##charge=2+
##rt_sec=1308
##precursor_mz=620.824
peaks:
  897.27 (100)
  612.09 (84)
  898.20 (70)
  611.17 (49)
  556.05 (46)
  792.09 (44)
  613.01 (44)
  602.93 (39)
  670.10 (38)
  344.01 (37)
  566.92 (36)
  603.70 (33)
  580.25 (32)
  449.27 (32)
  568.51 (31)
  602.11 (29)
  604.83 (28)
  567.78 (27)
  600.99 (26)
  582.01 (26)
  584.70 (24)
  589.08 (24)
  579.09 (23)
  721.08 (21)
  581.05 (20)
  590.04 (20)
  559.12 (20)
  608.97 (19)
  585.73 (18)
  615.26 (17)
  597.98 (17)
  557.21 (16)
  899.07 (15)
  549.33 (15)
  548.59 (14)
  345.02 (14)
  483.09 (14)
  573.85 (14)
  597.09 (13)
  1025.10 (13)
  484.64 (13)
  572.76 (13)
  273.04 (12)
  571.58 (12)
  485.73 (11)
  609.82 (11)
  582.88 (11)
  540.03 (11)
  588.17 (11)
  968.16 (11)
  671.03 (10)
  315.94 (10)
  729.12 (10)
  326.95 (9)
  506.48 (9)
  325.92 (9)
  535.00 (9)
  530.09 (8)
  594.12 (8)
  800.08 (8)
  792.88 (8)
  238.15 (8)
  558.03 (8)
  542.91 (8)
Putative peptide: GSQAPAQAQNLR (very strong)
Mods: none; Share of listed intensity explained: 25%; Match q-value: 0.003; Neutral mass: 1239.633 Da; Peptide ends: one end was not made by the enzyme; Stretches of unproven order: G1-S2, Q9-R12
Fragment annotation: 273.04 -> b3, 315.94 -> a4, 325.92 -> b4-H2O, 326.95 -> b4-NH3, 344.01 -> b4, 449.27 -> y8++, 484.64 -> y9++, 530.09 -> y4, 548.59 -> y10++, 600.99 -> y5, 729.12 -> y6, 800.08 -> y7, 897.27 -> y8, 898.20 -> y8 iso1

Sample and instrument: The proteins had been digested by trypsin. The spectra were recorded with CID fragmentation. The fragment scans are low resolution (about ±0.5 m/z).